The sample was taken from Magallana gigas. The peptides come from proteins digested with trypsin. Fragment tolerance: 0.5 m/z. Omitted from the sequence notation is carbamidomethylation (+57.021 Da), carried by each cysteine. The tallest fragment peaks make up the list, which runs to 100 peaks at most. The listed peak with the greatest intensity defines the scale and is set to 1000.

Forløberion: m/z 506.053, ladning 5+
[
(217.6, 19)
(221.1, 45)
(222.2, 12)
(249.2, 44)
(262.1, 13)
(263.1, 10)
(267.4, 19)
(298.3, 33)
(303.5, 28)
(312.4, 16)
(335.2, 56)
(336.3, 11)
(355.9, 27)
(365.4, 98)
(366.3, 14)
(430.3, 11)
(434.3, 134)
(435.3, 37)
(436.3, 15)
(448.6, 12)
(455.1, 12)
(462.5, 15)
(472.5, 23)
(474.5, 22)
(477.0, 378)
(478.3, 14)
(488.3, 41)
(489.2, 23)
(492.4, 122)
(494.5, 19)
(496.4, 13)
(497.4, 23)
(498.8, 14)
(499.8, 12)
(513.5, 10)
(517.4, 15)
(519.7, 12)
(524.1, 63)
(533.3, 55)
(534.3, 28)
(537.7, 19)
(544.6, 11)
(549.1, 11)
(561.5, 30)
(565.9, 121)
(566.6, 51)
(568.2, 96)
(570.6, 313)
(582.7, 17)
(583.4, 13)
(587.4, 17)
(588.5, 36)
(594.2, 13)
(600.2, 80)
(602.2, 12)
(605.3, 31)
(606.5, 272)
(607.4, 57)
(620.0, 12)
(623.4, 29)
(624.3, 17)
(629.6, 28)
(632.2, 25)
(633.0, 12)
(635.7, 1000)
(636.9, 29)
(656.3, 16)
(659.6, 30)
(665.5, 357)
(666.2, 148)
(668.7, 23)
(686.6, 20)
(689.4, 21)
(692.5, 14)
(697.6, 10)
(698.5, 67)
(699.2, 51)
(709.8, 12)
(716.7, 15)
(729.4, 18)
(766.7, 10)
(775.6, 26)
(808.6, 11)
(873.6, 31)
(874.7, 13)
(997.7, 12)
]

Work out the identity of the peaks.
335.2  y(2)
434.3  y(3)
533.3  y(4)
365.4  y(6) 2+
568.2  y(14) 3+
606.5  y(15) 3+
635.7  y(16) 3+
249.2  b(2)
524.1  b(5)
623.4  b(6)
492.4  b(13) 3+
665.5  b(18) 3+
605.3  b(6)-H2O
221.1  a(2)
435.3  y(3) M+1

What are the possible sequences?
TFMGSVSDYIVHHSHVPVVVCR
Conf.: 99%
Other candidates: none in contention